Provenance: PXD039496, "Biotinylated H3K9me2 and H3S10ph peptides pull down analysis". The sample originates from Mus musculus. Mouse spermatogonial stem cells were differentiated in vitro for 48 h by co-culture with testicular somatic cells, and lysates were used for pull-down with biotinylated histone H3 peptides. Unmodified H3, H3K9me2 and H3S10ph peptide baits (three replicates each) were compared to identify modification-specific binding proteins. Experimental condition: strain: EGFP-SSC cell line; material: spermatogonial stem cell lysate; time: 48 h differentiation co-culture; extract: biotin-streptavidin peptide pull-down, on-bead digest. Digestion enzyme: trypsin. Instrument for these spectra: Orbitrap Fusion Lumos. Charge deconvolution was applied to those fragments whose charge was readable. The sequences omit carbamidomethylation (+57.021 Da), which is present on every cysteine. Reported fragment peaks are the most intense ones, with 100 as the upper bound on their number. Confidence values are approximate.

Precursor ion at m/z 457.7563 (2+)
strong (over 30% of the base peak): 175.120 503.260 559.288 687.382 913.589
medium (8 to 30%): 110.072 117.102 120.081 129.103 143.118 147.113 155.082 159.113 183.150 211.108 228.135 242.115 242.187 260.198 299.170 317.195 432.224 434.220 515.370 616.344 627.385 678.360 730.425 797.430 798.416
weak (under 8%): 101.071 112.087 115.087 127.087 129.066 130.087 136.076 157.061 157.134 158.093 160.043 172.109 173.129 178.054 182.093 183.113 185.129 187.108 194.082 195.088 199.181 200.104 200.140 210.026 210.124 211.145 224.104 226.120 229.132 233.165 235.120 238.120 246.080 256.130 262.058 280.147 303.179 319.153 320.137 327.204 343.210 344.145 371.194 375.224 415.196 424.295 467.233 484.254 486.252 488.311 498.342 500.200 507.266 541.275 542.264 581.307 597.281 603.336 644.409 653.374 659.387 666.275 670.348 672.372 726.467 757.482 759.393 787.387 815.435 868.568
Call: QVALAEQR (tentative); alternatively VQALAEQR (tentative)
The peaks leave doubt about the order of one residue pair.
Fragment assignments for the leading candidate:
a1 101.07
Imm-R-NH3 112.09
y1-NH3 158.09
y1 175.12
a2 200.14
b2-H2O 210.12
b2-NH3 211.11
b2 228.14
b3 299.17
y2 303.18
y3-NH3 415.20
y3 432.22
y4 503.26
y5 616.34
y6 687.38